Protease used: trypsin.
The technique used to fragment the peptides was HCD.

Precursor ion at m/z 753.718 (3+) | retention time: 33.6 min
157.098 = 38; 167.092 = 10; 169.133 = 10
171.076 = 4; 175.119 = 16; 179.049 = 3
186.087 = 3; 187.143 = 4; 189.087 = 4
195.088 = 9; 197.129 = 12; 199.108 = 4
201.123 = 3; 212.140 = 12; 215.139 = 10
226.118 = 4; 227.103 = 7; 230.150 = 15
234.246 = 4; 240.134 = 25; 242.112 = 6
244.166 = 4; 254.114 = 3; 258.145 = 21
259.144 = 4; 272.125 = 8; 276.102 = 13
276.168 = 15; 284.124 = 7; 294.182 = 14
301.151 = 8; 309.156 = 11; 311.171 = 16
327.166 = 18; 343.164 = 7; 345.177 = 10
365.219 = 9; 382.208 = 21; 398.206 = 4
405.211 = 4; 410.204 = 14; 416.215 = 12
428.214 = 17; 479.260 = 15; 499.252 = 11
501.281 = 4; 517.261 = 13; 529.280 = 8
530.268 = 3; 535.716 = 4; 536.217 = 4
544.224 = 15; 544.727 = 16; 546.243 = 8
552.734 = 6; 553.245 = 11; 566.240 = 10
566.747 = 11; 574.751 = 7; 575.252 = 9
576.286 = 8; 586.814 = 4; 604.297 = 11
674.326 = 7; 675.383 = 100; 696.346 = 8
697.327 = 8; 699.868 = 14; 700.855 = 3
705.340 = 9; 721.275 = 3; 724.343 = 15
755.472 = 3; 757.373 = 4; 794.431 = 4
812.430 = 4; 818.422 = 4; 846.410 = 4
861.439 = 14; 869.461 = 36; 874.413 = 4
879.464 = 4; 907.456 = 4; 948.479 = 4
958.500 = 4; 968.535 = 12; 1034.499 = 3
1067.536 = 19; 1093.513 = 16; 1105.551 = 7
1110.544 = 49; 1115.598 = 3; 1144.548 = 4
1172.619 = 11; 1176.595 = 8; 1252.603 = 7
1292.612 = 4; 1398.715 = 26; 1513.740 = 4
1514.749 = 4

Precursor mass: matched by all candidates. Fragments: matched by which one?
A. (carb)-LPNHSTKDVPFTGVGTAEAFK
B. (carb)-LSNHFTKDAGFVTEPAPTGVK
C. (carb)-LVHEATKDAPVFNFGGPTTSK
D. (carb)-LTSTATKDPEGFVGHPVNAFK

D

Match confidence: 0.99
Fragment ions:
157.098: b1
167.092: internal GH-CO
169.133: internal PV-CO
171.076: internal TS-H2O
186.087: internal NA
189.087: internal TS
195.088: internal GH
197.129: internal PV
199.108: internal PE-CO
227.103: internal PE
230.150: a2
240.134: y4 2+
258.145: b2
276.168: y2-H2O
284.124: internal PEG
294.182: y2
311.171: internal PVN
327.166: b3-H2O
345.177: b3
365.219: y3
382.208: internal PVNA
398.206: y7-NH3 2+
416.215: internal ATKD
428.214: b4-H2O
479.260: y4
499.252: b5-H2O
517.261: b5
529.280: internal PVNAF
586.814: y11 2+
675.383: y6
699.868: y13 2+
757.373: y14 2+
861.439: b8
869.461: y8
907.456: y17 2+
968.535: y9
1115.598: y10
1144.548: b11
1172.619: y11
1398.715: y13
1513.740: y14
1514.749: y14 isotope